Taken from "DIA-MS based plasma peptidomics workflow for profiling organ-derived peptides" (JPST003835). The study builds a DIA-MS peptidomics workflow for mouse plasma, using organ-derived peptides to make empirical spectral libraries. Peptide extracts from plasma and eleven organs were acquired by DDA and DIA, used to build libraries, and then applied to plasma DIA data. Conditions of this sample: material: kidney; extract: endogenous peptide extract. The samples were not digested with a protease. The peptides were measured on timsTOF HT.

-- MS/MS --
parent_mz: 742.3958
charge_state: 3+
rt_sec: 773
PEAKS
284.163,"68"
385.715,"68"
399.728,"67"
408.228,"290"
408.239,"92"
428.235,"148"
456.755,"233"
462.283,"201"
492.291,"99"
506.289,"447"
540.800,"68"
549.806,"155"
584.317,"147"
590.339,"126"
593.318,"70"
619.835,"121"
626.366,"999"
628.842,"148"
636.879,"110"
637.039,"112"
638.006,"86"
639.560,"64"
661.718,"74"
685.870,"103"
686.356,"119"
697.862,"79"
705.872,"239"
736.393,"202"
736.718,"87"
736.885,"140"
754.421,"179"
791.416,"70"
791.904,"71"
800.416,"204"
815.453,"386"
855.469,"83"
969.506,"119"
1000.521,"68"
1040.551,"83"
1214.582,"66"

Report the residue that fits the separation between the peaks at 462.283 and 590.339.
The residue matching the gap of 128.056 is glutamine (Q), residue mass 128.059.

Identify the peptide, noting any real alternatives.
* KPHVQPQPVSSANTQPRGPLS 99%

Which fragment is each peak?
int PVS (284.16); b7²⁺ (408.23); int PRGP (408.24); y8²⁺ (428.24); b8²⁺ (456.76); b4 (462.28); b9²⁺ (506.29); b10-H2O²⁺ (540.80); b10²⁺ (549.81); b11-H2O²⁺ (584.32); b5 (590.34); b11²⁺ (593.32); b12-H2O²⁺ (619.84); y6 (626.37); b12²⁺ (628.84); b13²⁺ (685.87); y14²⁺ (705.87); b14²⁺ (736.39); p-NH3³⁺ (736.72); y7 (754.42); b15-H2O²⁺ (791.42); b15-NH3²⁺ (791.90); b15²⁺ (800.42); b7 (815.45); y8 (855.47); y9 (969.51); y19²⁺ (1000.52); y10 (1040.55)